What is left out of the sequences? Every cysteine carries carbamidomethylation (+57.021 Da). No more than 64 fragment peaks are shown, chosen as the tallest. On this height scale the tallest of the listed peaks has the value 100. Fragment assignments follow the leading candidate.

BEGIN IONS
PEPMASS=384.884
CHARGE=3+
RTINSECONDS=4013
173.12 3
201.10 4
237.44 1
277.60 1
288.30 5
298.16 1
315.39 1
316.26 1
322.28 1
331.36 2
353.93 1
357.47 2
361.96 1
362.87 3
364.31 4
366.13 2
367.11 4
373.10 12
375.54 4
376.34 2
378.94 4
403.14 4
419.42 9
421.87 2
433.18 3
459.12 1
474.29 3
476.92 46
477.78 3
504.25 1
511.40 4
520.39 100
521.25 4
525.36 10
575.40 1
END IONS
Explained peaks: no assignments
Sequence: no peptide assigned

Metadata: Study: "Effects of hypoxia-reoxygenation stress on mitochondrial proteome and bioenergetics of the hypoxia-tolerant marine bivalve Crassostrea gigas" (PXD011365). Taxonomy: Magallana gigas. Experimental condition: material: gill mitochondria; extract: phosphoprotein-enriched mitochondrial proteins. The protein sample was treated with trypsin for digestion. Fragmentation was done with CID. Fragment m/z values are accurate only to about 0.5.